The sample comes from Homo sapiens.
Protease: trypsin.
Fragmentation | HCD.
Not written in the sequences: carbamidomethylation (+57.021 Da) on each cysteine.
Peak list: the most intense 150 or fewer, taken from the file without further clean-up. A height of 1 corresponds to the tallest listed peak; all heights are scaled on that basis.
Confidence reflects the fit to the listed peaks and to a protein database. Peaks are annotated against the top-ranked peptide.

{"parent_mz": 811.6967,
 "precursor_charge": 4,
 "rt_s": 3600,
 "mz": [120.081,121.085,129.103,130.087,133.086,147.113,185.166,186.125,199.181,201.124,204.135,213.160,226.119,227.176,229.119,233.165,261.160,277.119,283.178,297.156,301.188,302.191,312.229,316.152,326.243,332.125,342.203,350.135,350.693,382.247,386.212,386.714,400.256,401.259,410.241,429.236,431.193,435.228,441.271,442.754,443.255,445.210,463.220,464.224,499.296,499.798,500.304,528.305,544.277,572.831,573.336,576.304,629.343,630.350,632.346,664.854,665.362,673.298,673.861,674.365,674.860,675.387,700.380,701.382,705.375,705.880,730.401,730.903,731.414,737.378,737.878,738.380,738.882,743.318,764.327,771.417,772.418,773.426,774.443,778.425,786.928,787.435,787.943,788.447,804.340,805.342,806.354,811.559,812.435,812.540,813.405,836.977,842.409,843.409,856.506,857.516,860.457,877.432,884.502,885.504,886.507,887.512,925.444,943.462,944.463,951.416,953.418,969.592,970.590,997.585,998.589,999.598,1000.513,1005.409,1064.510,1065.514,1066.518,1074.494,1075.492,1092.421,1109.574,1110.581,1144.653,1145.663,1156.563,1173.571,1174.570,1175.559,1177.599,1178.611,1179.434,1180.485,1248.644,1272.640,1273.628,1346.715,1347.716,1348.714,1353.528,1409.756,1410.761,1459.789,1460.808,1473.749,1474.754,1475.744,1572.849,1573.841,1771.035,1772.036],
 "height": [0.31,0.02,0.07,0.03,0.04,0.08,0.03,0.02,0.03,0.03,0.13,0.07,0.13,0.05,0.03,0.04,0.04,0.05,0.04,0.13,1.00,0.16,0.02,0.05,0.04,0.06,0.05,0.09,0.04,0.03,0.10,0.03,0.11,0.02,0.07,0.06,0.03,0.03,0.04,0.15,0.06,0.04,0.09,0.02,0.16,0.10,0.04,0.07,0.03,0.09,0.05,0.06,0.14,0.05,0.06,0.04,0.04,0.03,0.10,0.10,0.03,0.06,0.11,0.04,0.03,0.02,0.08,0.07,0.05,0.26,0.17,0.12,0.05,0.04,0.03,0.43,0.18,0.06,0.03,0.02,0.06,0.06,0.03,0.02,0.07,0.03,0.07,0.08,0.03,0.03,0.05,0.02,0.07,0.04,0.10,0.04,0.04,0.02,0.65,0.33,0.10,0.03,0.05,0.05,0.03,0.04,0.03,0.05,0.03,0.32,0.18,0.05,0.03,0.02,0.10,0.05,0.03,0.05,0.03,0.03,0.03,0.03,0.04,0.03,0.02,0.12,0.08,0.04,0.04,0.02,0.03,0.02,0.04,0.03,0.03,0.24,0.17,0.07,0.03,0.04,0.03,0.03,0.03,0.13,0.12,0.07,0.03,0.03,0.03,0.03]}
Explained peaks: imm(F) (120.081) | imm(F) isotope (121.085) | y1-H2O (129.103) | y1-NH3 (130.087) | y1 (147.113) | int(LV-CO) (185.166) | y2-H2O (186.125) | int(II-CO) (199.181) | int(VT) (201.124) | y2 (204.135) | int(LV) (213.160) | int(PQ) (226.119) | int(II) (227.176) | int(LD) (229.119) | int(IF-CO) (233.165) | int(IF) (261.160) | y3-H2O (283.178) | int(PQA) (297.156) | y3 (301.188) | y3 isotope (302.191) | int(LVV) (312.229) | int(SDI) (316.152) | int(ILV) (326.243) | int(FSD-H2O) (332.125) | int(DIL) (342.203) | int(FSD) (350.135) | b6++ (350.693) | y4-H2O (382.247) | b7++ (386.212) | b7++ isotope (386.714) | y4 (400.256) | y4 isotope (401.259) | int(PQAL) (410.241) | int(SDIL) (429.236) | int(DILV) (441.271) | b8++ (442.754) | b8++ isotope (443.255) | int(IFSD) (463.220) | int(IFSD) isotope (464.224) | b9++ (499.296) | b9++ isotope (499.798) | b9++ 2nd isotope (500.304) | b10++ (572.831) | b10++ isotope (573.336) | b5 (629.343) | b5 isotope (630.350) | y6 (632.346) | b12-H2O++ (664.854) | b12-H2O++ isotope (665.362) | b12++ (673.861) | b12++ isotope (674.365) | b6 (700.380) | b6 isotope (701.382) | y14-CH4SO++ (705.375) | y14-CH4SO++ isotope (705.880) | b13++ (730.401) | b13++ isotope (730.903) | y7 (731.414) | y14++ (737.378) | y14++ isotope (737.878) | y14++ 2nd isotope (738.380) | y14++ 3rd isotope (738.882) | b7 (771.417) | b7 isotope (772.418) | b7 2nd isotope (773.426) | b14-NH3++ (778.425) | a8 (856.506) | a8 isotope (857.516) | y8 (860.457) | b8 (884.502) | b8 isotope (885.504) | b8 2nd isotope (886.507) | b8 3rd isotope (887.512) | a9 (969.592) | a9 isotope (970.590) | b9 (997.585) | b9 isotope (998.589) | b9 2nd isotope (999.598) | y10-CH4SO (1000.513) | y10 (1064.510) | y10 isotope (1065.514) | y10 2nd isotope (1066.518) | b10 (1144.653) | b10 isotope (1145.663) | y11 (1177.599) | y11 isotope (1178.611) | y12 (1248.644) | b12 (1346.715) | b12 isotope (1347.716) | b12 2nd isotope (1348.714) | y14-CH4SO (1409.756) | y14-CH4SO isotope (1410.761) | b13 (1459.789) | y14 (1473.749) | y14 isotope (1474.754) | b16 (1771.035) | b16 isotope (1772.036)
Peptide: RFPLDAAIIFSDILVVPQALGM[Oxidation]EVTMVPGK, 99%
Elemental formula: C149H243N35O41S2; Cleavages seen: 19 of 29; Measured neutral mass: 3242.758 Da; Residues whose order the peaks leave open: R1-D5, S11-D12, L14-V16, P17-Q18, G21-M22, T25-M26